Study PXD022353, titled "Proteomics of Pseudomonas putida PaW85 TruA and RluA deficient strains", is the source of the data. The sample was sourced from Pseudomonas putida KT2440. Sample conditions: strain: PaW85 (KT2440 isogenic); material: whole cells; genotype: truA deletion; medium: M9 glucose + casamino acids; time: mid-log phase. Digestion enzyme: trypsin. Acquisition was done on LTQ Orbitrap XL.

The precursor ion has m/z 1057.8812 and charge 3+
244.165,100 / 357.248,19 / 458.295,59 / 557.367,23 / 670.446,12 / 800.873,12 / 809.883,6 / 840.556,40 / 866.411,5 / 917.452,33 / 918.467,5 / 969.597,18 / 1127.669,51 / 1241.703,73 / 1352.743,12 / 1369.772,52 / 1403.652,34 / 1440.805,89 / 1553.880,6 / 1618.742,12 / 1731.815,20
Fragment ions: 244.165 is y2 +PK; 357.248 is y3 +L; 458.295 is y4 +T; 557.367 is y5 +V; 670.446 is y6 +L; 840.556 is y8 +GL; 969.597 is y9 +E; 1127.669 is y11 +AS; 1241.703 is y12 +N; 1369.772 is y13 +Q; 1440.805 is y14 +A; 1553.880 is y15 +I; 917.452 is b9; 1403.652 is b14; 1618.742 is b16 +SQ; 809.883 is b16^2; 1731.815 is b17 +I; 866.411 is b17^2; 1352.743 is y13-NH3; 800.873 is b16-H2O^2
Putative peptide: AKFMGPEGVGNDSISQIAQNASEGLLVTLPK
Confidence: very likely
Other candidates: n/a
Mods: none
Formula: C138H227N37O46S
Theoretical neutral mass: 3170.6282 Da
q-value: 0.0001
Protein: Branched-chain amino acids ABC transporter-periplasmic leucine binding subunit (livK, Q88NR4)
Position in protein: 243-273
Species: Pseudomonas putida
Observed mass: 3170.622 Da